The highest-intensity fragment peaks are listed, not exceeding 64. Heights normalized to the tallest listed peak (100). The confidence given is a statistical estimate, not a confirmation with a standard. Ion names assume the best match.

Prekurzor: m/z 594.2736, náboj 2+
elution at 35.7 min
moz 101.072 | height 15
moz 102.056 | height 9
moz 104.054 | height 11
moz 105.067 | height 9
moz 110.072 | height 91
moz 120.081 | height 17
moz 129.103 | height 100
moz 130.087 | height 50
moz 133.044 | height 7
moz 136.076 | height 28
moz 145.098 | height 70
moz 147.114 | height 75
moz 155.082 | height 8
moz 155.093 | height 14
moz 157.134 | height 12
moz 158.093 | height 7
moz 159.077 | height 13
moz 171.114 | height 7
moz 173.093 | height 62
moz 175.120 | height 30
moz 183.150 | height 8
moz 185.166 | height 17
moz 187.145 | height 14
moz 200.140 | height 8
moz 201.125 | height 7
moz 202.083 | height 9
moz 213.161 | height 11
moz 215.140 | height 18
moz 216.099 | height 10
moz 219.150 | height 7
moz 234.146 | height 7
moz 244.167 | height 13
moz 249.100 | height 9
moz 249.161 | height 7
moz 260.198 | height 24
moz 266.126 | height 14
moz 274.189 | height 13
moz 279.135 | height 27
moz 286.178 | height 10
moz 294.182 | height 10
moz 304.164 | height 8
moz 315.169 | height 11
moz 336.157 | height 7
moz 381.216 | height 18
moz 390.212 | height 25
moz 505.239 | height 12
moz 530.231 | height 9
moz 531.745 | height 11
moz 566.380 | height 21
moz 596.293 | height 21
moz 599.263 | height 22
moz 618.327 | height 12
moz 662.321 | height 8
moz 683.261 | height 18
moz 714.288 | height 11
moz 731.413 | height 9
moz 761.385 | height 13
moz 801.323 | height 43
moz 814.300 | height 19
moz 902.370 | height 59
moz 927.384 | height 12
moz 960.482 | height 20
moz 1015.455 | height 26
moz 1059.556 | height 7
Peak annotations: y(1) +R 175.120, y(4) +C[Carbamidomethyl]TY 599.263, y(5) +D 714.288, y(6) +S 801.323, y(7) +T 902.370, y(8) +L 1015.455, b(2) +TA 173.093, b(3) +L 286.178, y(1)-NH3 158.093, b(2)-H2O 155.082, a(2) 145.098, imm C(cam) 133.044, imm Y 136.076
Top candidate: TALTSDC[Carbamidomethyl]TYR
Probability: 99%
Chemical formula: C48H78N14O19S | Theoretical neutral mass: 1186.5288 Da | Mass error: +3.2 ppm | Bonds covered: 6 of 9 | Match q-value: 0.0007 | Protein match: NADH-ubiquinone oxidoreductase chain 4 (NAD4, Q9B8C8) | Residues: 408-417 | Species: Candida albicans | Cleavage: one end was not made by the enzyme | Residues the ladder does not order: T1-A2, C7-Y9

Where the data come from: The sample was sourced from Candida albicans. Experimental condition: material: isolated mitochondria; extract: FASP trypsin digest. The protein sample was treated with trypsin for digestion. Recorded with HCD fragmentation (instrument: LTQ Orbitrap Elite).